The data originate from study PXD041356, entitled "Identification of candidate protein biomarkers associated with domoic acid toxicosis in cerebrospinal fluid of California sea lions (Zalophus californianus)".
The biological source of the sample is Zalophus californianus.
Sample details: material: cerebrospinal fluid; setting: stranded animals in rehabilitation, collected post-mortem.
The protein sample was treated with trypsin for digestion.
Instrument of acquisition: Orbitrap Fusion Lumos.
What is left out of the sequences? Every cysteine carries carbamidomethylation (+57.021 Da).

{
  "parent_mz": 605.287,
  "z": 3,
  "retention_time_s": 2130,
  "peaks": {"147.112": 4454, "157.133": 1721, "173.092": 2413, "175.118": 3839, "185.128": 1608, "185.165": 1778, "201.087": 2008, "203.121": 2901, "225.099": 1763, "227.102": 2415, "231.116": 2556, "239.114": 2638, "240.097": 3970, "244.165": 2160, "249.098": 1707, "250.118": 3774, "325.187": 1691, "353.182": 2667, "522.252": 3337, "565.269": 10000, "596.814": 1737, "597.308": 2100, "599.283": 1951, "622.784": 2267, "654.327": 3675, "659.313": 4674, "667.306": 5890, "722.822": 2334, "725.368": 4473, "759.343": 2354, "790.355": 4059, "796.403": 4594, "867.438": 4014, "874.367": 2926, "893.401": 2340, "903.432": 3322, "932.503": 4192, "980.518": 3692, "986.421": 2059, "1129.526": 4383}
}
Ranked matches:
- QQIAEDPELMHSSSNK, confident
Mods: none
Elemental formula: C74H120N22O29S
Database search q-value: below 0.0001
Source protein: Ras-related protein Rab-23 (RAB23, A0A6J2DS64)
Residues: 175-190
Protein's organism: Zalophus californianus
Residues whose order the peaks leave open: Q1-I3, A4-E5, P7-E8, S12-N15
Assigned peaks:
mz,ion
147.112,y(1)
522.252,y(5)
659.313,y(6)
790.355,y(7)
903.432,y(8)
1129.526,y(10)
565.269,y(10)++
622.784,y(11)++
722.822,y(13)++
239.114,b(2)-H2O
240.097,b(2)-NH3
353.182,b(3)-NH3
667.306,b(6)-H2O
893.401,b(8)-H2O
599.283,precursor-H2O+++
157.133,internal IA-CO
173.092,internal AE-CO
185.128,internal IA
201.087,internal AE
225.099,internal HS
227.102,internal PE